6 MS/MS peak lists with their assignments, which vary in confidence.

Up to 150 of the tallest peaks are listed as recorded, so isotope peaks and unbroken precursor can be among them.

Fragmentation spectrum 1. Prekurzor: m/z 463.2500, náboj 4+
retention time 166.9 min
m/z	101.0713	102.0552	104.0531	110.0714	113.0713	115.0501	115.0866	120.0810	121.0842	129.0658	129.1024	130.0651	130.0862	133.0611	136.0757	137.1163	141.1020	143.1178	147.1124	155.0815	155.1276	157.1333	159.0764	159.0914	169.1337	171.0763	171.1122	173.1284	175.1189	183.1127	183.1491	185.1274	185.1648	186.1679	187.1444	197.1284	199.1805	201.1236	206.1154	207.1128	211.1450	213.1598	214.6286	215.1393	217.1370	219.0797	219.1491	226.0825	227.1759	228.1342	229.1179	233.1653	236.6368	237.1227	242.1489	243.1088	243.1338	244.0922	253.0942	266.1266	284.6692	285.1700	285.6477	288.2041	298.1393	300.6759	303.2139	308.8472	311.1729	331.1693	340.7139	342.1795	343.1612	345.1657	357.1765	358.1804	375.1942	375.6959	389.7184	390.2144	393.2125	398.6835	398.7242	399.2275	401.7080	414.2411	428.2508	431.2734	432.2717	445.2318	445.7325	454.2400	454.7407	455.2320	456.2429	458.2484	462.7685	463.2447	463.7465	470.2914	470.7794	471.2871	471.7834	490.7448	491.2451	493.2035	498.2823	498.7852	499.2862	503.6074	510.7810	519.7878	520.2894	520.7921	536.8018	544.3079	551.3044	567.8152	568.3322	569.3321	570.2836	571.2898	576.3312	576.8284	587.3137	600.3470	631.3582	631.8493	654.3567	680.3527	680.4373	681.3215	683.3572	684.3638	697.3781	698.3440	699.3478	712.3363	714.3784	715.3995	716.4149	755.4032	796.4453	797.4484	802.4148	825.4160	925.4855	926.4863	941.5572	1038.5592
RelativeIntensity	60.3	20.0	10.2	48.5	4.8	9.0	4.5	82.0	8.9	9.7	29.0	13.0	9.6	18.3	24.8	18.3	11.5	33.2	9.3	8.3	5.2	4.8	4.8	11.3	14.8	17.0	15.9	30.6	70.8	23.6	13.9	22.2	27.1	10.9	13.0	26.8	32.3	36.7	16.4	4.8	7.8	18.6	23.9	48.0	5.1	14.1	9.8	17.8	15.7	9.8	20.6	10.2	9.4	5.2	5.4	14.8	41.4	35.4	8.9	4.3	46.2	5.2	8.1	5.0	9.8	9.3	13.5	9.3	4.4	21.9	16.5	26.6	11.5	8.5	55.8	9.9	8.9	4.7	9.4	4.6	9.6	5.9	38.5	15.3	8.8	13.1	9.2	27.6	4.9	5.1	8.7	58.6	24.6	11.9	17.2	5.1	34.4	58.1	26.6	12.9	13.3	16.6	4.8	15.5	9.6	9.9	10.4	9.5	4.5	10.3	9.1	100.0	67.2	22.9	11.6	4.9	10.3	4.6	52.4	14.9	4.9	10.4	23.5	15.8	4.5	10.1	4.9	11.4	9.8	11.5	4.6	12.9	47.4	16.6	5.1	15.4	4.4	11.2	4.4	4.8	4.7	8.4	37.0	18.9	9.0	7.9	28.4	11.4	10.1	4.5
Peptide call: IDQVN(deam)QLLELDHQKR [about even, 45%]; alternatively IDQVNQ(deam)LLELDHQKR [about even, 45%]; alternatively IDQVNQLLELDHQKR isolated at M+1 [less likely, 5%]
Neutral mass: 1848.971 Da
Peak identities under the best match: y1 175.1189, y2 303.2139, y3 431.2734, y4 568.3322, y4++ 284.6692, y5 683.3572, y5++ 342.1795, y6 796.4453, y6++ 398.7242, y8 1038.5592, y8++ 519.7878, y9++ 576.3312, b2 229.1179, b3 357.1765, b4 456.2429, y3-NH3 414.2411, y4-NH3 551.3044, y6-H2O++ 389.7184, y6-NH3++ 390.2144, y7-H2O++ 454.2400, y8-H2O++ 510.7810, y9-NH3++ 567.8152, y10-H2O++ 631.3582, y10-NH3++ 631.8493, b6-H2O 681.3215, a2 201.1236, a4 428.2508, prec++ 925.4855, int. DQV 343.1612, immonium Q 101.0713, immonium E 102.0552, immonium H 110.0714, y4++ isotope 285.1700, b3 isotope 358.1804, y6++ isotope 399.2275, y7-H2O++ isotope 454.7407, y8++ isotope 520.2894, y8++ 2nd isotope 520.7921, y4 isotope 569.3321, y9++ isotope 576.8284, y5 isotope 684.3638, y6 isotope 797.4484

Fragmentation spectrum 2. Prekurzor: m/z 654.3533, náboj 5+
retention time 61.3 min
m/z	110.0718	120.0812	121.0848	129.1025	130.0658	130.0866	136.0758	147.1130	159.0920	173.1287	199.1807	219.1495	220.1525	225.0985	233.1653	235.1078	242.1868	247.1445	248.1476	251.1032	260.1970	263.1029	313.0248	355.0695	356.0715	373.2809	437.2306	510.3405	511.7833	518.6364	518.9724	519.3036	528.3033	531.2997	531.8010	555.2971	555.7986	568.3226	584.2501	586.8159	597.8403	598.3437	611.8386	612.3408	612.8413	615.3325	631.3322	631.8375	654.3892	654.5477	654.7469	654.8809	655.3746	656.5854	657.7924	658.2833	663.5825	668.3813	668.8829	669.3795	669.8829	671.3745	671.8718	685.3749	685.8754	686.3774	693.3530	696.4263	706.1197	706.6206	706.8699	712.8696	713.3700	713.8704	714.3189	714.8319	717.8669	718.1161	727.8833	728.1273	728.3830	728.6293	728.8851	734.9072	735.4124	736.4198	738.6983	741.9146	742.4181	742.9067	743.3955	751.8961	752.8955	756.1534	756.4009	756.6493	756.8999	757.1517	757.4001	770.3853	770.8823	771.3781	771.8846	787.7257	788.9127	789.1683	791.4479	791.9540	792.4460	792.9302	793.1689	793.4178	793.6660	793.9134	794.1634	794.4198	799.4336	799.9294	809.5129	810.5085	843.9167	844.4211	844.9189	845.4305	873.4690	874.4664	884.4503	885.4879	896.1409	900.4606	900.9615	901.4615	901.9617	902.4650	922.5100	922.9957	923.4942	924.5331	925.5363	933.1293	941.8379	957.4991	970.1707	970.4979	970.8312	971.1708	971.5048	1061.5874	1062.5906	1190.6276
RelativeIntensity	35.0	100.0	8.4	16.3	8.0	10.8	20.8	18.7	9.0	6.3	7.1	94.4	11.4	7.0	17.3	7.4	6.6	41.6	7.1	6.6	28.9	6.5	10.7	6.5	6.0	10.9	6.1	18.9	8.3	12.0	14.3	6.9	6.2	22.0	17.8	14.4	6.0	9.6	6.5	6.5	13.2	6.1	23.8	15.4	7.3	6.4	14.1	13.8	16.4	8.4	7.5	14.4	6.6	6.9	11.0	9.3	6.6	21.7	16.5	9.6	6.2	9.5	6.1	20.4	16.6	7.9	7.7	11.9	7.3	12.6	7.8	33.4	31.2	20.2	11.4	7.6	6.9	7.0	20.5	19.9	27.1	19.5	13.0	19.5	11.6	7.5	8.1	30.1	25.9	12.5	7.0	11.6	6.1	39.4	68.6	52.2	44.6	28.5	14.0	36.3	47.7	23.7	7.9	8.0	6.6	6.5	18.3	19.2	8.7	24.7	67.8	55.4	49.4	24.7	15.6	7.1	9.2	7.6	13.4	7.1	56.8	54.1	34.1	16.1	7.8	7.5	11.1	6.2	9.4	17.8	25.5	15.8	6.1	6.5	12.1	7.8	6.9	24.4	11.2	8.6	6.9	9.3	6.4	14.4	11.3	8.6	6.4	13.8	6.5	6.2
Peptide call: VFLSHSDRKVWLLFDYAEHDLWHIIK [highly likely, 90%]
Precursor mass error: +8.3 ppm; Neutral mass: 3266.730 Da
Peak identities: y1 147.1130, y2 260.1970, y3 373.2809, y4 510.3405, y5 696.4263, y6 809.5129, y7 924.5331, y8 1061.5874, y8++ 531.2997, y9 1190.6276, y10++ 631.3322, y11++ 712.8696, y12++ 770.3853, y13++ 843.9167, y14++ 900.4606, y23+++ 970.1707, b2 247.1445, b12++ 734.9072, b13++ 791.4479, b15+++ 615.3325, y1-H2O 129.1025, y1-NH3 130.0866, y2-H2O 242.1868, y9-H2O++ 586.8159, a2 219.1495, int. SH 225.0985, int. YA 235.1078, int. FD 263.1029, int. LWH 437.2306, immonium H 110.0718, immonium F 120.0812, immonium Y 136.0758, immonium W 159.0920, immonium F isotope 121.0848, a2 isotope 220.1525, b2 isotope 248.1476, y8++ isotope 531.8010, y10++ isotope 631.8375, y11++ isotope 713.3700, y11++ 2nd isotope 713.8704, b12++ isotope 735.4124, y12++ isotope 770.8823, y12++ 2nd isotope 771.3781, y12++ 3rd isotope 771.8846, b13++ isotope 791.9540, y13++ isotope 844.4211, y13++ 2nd isotope 844.9189, y14++ isotope 900.9615, y14++ 2nd isotope 901.4615, y14++ 3rd isotope 901.9617, y7 isotope 925.5363, y23+++ isotope 970.4979, y23+++ 2nd isotope 970.8312, y23+++ 3rd isotope 971.1708, y8 isotope 1062.5906

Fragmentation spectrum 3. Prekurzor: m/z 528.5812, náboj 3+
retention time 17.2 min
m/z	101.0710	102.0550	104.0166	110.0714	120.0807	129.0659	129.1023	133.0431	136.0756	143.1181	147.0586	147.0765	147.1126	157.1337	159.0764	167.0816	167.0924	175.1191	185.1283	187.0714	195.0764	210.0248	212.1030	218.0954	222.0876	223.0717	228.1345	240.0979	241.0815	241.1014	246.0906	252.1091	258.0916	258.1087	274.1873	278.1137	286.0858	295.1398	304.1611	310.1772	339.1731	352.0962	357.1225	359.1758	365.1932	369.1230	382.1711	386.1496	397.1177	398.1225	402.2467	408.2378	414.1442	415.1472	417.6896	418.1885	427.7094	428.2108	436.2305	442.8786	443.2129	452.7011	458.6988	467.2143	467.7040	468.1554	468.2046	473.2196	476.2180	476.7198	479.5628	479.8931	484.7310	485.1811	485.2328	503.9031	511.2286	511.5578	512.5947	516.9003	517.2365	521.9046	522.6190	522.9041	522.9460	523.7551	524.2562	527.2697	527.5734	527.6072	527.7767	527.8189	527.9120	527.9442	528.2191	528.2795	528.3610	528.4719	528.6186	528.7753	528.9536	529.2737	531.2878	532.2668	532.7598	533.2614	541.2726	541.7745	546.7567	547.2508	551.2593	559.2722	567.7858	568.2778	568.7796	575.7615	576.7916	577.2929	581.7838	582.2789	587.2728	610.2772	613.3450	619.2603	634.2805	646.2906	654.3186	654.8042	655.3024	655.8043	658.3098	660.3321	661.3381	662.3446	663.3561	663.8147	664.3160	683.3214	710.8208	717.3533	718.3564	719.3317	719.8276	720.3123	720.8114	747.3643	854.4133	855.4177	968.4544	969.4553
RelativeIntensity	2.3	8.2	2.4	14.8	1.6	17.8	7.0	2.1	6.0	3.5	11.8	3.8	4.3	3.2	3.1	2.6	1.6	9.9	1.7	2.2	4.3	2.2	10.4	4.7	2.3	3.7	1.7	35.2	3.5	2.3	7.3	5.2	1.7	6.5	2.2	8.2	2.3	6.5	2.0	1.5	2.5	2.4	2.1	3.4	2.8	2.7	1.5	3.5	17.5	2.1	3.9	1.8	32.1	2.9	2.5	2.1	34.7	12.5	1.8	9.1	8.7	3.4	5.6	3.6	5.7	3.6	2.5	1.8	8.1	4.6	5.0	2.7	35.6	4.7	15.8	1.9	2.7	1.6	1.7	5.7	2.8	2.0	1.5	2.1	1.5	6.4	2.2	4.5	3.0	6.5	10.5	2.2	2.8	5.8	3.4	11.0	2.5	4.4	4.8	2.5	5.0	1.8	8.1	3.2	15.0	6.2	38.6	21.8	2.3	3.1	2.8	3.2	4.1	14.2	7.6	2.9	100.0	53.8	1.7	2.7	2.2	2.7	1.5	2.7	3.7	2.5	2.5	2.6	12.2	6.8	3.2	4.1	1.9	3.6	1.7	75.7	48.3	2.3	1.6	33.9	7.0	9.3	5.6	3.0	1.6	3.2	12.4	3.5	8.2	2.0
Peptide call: (carb)-EQMALNHGEEQVR [almost certain, 99%]
Precursor mass error: +3.8 ppm; Neutral mass: 1582.722 Da
Peak identities: y1 175.1191, y2 274.1873, y3 402.2467, y4 531.2878, y5 660.3321, y6 717.3533, y6++ 359.1758, y7 854.4133, y7++ 427.7094, y8 968.4544, y8++ 484.7310, y9++ 541.2726, y10++ 576.7916, y8-NH3++ 476.2180, y9-H2O++ 532.2668, y9-NH3++ 532.7598, y10-H2O++ 567.7858, y10-NH3++ 568.2778, b3-H2O 414.1442, b4-H2O 485.1811, prec-NH3+++ 522.9041, int. AL-CO 157.1337, int. GE-CO 159.0764, int. AL 185.1283, int. GE 187.0714, int. LN 228.1345, int. EQ-H2O 240.0979, int. NH 252.1091, int. EQ 258.1087, int. LNH 365.1932, int. ALNH 436.2305, immonium Q 101.0710, immonium E 102.0550, immonium H 110.0714, int. EQ-H2O isotope 241.1014, b3-H2O isotope 415.1472, y7++ isotope 428.2108, y8-NH3++ isotope 476.7198, y8++ isotope 485.2328, y9-NH3++ isotope 533.2614, y9++ isotope 541.7745, y10-NH3++ isotope 568.7796, y10++ isotope 577.2929, y5 isotope 661.3381, y6 isotope 718.3564, y7 isotope 855.4177, y8 isotope 969.4553

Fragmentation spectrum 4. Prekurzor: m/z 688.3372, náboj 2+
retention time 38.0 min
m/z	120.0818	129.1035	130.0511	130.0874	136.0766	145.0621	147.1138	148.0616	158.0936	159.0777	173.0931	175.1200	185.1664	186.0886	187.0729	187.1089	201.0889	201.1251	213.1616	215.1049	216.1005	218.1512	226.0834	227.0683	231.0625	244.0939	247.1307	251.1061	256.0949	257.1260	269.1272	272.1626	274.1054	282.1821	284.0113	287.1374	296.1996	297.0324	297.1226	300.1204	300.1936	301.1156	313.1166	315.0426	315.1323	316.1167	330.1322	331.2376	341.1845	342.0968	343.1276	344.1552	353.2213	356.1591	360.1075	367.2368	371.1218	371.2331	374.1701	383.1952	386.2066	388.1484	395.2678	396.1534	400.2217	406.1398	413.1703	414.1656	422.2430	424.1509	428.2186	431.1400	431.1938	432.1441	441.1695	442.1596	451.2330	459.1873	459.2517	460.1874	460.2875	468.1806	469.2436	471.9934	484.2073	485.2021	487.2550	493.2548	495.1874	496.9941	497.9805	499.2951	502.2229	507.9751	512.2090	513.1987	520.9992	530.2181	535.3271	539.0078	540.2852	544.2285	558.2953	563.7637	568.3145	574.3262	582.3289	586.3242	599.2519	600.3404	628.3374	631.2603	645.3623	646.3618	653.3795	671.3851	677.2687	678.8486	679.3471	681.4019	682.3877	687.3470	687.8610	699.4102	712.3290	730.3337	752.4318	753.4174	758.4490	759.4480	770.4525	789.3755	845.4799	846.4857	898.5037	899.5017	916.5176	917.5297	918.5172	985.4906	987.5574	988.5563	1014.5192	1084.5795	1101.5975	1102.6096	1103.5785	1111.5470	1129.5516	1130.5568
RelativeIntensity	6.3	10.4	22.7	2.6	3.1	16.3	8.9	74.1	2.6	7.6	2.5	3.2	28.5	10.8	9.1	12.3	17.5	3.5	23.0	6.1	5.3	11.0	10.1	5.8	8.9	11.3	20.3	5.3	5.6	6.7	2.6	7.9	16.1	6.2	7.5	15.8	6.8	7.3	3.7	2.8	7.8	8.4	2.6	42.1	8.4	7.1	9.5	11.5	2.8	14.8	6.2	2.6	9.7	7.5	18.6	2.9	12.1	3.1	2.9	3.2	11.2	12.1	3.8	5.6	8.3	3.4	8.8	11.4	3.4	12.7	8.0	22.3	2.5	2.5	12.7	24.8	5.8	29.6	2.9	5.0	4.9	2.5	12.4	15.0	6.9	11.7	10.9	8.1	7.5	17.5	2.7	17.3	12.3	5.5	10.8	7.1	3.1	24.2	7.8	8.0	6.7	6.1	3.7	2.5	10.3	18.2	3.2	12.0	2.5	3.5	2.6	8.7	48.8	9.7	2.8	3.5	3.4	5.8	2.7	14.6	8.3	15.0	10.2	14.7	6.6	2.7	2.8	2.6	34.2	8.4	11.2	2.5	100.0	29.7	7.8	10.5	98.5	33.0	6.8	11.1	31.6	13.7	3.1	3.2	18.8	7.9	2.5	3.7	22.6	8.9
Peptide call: SGENAASLANELAK isolated at M+1 [highly likely, 90%]
Neutral mass: 1374.660 Da (M+1 peak)
Peak identities: y1 147.1138, y2 218.1512, y3 331.2376, y5 574.3262, y6 645.3623, y7 758.4490, y8 845.4799, y9 916.5176, y10 987.5574, y11 1101.5975, b2 145.0621, b3 274.1054, b4 388.1484, b5 459.1873, y1-H2O 129.1035, y1-NH3 130.0874, y2-NH3 201.1251, y6-NH3 628.3374, y9-H2O 898.5037, y11-NH3 1084.5795, b3-H2O 256.0949, b4-NH3 371.1218, b5-NH3 442.1596, b6-H2O 512.2090, b6-NH3 513.1987, b7-H2O 599.2519, b8-H2O 712.3290, a5 431.1938, prec-H2O++ 678.8486, int. NAA 257.1260, int. ASL 272.1626, int. ENA-H2O 297.1226, int. GEN 301.1156, int. ENA 315.1323, int. SLAN 386.2066, int. LANE 428.2186, b5 isotope 460.1874, y6 isotope 646.3618, prec-H2O++ isotope 679.3471, y7 isotope 759.4480, y8 isotope 846.4857, y9-H2O isotope 899.5017, y10 isotope 988.5563, y11 isotope 1102.6096

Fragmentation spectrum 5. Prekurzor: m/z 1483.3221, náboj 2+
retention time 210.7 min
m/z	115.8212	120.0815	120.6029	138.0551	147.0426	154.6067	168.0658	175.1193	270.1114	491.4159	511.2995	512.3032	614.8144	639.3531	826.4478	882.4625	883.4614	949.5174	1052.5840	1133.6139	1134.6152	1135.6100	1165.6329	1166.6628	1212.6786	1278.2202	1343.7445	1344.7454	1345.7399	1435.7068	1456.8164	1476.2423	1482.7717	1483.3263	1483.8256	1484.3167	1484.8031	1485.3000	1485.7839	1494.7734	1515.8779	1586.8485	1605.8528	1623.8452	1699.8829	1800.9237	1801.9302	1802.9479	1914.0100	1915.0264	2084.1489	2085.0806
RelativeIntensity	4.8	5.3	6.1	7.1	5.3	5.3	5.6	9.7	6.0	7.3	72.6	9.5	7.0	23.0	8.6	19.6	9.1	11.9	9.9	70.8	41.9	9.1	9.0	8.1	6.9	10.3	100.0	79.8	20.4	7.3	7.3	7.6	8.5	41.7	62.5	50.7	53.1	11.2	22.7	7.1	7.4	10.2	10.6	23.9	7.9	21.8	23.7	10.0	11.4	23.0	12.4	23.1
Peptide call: GPDAAPFLLGLLTNELPLPSPAAAGAPPAAR [highly likely, 90%]
Precursor mass error: +7.5 ppm; Neutral mass: 2964.630 Da
Peak identities: y1 175.1193, y5 511.2995, y7 639.3531, y11 949.5174, y13 1133.6139, y15 1343.7445, y16 1456.8164, y18 1699.8829, y19 1800.9237, y20 1914.0100, y22 2084.1489, b3 270.1114, b9 882.4625, b11 1052.5840, b16-NH3 1605.8528, immonium F 120.0815, y5 isotope 512.3032, b9 isotope 883.4614, y13 isotope 1134.6152, y13 2nd isotope 1135.6100, y15 isotope 1344.7454, y15 2nd isotope 1345.7399, y19 isotope 1801.9302, y19 2nd isotope 1802.9479, y20 isotope 1915.0264

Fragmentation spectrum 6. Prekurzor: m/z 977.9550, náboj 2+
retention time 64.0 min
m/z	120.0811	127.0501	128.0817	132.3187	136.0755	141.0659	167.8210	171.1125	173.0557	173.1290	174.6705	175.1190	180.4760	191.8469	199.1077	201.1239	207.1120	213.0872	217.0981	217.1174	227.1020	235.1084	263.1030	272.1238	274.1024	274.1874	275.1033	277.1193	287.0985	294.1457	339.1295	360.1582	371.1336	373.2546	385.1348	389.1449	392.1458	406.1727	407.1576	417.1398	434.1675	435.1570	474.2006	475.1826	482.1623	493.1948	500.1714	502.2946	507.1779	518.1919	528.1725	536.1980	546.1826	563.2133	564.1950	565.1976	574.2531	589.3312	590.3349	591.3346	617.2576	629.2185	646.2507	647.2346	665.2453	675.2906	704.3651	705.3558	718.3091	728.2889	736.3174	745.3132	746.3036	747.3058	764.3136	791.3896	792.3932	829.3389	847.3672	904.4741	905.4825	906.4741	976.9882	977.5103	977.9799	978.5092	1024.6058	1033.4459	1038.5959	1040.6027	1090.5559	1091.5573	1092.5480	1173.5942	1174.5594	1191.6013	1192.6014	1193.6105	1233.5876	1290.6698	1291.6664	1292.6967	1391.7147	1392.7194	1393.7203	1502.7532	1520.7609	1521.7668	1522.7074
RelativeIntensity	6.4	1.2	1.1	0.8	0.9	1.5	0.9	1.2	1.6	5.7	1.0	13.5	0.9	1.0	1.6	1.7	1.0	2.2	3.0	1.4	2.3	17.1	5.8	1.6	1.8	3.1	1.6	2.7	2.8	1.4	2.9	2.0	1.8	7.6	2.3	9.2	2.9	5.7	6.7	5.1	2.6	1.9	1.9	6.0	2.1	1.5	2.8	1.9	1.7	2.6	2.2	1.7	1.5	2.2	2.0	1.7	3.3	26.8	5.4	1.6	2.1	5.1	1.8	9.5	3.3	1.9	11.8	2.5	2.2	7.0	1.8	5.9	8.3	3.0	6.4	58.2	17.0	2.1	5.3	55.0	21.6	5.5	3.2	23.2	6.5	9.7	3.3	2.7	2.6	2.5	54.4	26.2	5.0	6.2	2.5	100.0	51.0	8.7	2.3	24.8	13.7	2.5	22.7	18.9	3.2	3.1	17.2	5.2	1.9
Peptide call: GDN(deam)FETVTWLSDSEVVR [almost certain, 99%]
Precursor mass error: -0.1 ppm; Neutral mass: 1953.895 Da
Peak identities: y1 175.1190, y2 274.1874, y3 373.2546, y4 502.2946, y5 589.3312, y7 791.3896, y8 904.4741, y9 1090.5559, y10 1191.6013, y11 1290.6698, y12 1391.7147, y13 1520.7609, b2 173.0557, b5 564.1950, b6 665.2453, b7 764.3136, y10-H2O 1173.5942, y13-H2O 1502.7532, b4-H2O 417.1398, b5-H2O 546.1826, b6-H2O 647.2346, b7-H2O 746.3036, a5 536.1980, a7 736.3174, int. TV-CO 173.1290, int. TV 201.1239, int. N(deam)F-CO 235.1084, int. N(deam)F 263.1030, int. FE 277.1193, int. N(deam)FE 392.1458, int. N(deam)FET 493.1948, immonium F 120.0811, y5 isotope 590.3349, y5 2nd isotope 591.3346, b7-H2O isotope 747.3058, y7 isotope 792.3932, y8 isotope 905.4825, y9 isotope 1091.5573, y10 isotope 1192.6014, y10 2nd isotope 1193.6105, y11 isotope 1291.6664, y12 isotope 1392.7194, y12 2nd isotope 1393.7203, y13 isotope 1521.7668

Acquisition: Derived from Homo sapiens. Digested with trypsin. The peptide ions were fragmented by HCD.